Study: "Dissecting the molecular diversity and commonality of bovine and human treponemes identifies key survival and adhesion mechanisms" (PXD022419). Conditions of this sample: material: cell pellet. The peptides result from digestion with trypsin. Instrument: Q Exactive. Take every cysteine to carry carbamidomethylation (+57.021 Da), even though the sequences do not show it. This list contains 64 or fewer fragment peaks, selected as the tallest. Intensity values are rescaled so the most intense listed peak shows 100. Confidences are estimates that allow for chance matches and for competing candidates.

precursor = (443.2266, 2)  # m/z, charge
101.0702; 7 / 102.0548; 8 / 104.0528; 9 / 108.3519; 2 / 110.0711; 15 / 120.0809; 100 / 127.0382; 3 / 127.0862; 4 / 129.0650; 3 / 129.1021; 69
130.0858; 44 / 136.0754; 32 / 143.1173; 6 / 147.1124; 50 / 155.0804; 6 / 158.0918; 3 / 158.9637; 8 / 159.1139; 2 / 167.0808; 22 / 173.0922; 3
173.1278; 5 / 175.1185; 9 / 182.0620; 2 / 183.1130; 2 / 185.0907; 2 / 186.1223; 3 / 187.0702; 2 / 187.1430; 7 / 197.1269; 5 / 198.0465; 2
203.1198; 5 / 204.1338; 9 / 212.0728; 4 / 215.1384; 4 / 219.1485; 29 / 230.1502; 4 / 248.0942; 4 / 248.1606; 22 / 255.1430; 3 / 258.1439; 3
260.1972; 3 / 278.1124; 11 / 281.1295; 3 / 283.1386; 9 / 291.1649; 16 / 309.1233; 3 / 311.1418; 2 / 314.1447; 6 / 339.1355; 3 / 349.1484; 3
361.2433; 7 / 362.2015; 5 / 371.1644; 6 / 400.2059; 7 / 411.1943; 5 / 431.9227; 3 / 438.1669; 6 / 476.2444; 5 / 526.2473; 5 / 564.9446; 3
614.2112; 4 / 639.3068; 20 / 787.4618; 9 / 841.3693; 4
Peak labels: {"120.0809": "F immonium", "129.1021": "y1-H2O", "130.0858": "y1-NH3", "136.0754": "Y immonium", "147.1124": "y1", "173.0922": "y4-NH3(2+)", "186.1223": "y2-H2O", "204.1338": "y2", "219.1485": "a2", "278.1124": "int(YN)", "291.1649": "y3", "349.1484": "int(YNA)", "362.2015": "y4", "476.2444": "y5", "639.3068": "y6"}
Peptide matches:
1) FVYNASGK | 99%
Modifications: none
Chemical formula: C41H60N10O12
Theoretical neutral mass: 884.4392 Da
Precursor error: -0.6 ppm
Bond coverage: 6 of 7
From protein: Uncharacterized protein (HMPREF9195_02275, A0AA87NP16)
Location: 111-118
Residues whose order the peaks leave open: F1-V2